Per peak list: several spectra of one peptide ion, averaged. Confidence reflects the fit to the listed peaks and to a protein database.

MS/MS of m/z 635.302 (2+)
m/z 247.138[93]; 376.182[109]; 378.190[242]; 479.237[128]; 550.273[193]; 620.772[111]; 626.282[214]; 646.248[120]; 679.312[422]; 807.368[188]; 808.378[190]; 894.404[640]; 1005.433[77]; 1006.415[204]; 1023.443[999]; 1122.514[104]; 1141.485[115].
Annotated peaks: 378.190 (y4), 479.237 (y5 +T), 550.273 (y6 +A), 679.312 (y7 +E), 807.368 (y8 +Q), 894.404 (y9 +S), 1023.443 (y10 +E), 1122.514 (y11 +V), 247.138 (b2 +FV), 376.182 (b3 +E), 1005.433 (y10-H2O), 1006.415 (y10-NH3), 626.282 (prec-H2O^2), 808.378 (y8 isotope)
Top candidate: FVESQEATSSGK
Estimated probability: 99%
Other possibilities: n/a
Mods: none | Backbone bonds with an ion: 8 of 11 | Residues whose order the peaks leave open: S9-K12

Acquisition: The sample was sourced from Zea mays. Fragmentation = CID.